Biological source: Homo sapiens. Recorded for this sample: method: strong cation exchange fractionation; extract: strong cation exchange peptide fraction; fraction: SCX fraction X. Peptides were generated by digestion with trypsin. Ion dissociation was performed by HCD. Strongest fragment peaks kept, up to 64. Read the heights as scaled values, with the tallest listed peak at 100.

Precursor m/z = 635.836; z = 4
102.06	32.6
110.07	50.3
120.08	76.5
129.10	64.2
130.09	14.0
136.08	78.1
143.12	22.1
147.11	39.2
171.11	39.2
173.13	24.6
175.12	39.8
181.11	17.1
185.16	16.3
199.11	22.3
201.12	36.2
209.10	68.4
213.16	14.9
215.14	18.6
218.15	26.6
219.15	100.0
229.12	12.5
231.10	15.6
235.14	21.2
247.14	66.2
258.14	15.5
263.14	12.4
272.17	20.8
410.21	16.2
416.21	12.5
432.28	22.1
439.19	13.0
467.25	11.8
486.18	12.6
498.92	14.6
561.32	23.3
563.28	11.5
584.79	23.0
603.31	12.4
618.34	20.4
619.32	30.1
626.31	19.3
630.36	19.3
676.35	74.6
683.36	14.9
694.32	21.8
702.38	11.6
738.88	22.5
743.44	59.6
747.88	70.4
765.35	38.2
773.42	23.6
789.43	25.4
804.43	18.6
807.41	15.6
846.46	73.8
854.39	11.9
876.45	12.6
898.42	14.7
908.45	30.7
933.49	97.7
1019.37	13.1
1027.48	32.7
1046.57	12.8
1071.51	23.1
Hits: {"HATENKVKNLTEELSGLDETIAK": "firm, 99%"}
Share of listed intensity explained: 45%; Measured neutral mass: 2539.315 Da; Residues the ladder does not order: H1-A2, T3-E4, N5-E12, T20-I21
Assignments: 933.49: y9, 676.35: y6, 846.46: y8, 747.88: b13^2, 209.10: b2, 129.10: y1-H2O, 110.07: imm. H, 147.11: y1, 201.12: y2-NH3, 102.06: imm. E, 218.15: y2, 789.43: y7, 561.32: y5, 738.88: b13-H2O^2, 432.28: y4, 804.43: b14^2, 181.11: a2, 258.14: internal LSG, 683.36: b12^2, 498.92: b13^3, 130.09: y1-NH3, 439.19: b4, 1046.57: y10, 876.45: b16^2, 467.25: y9^2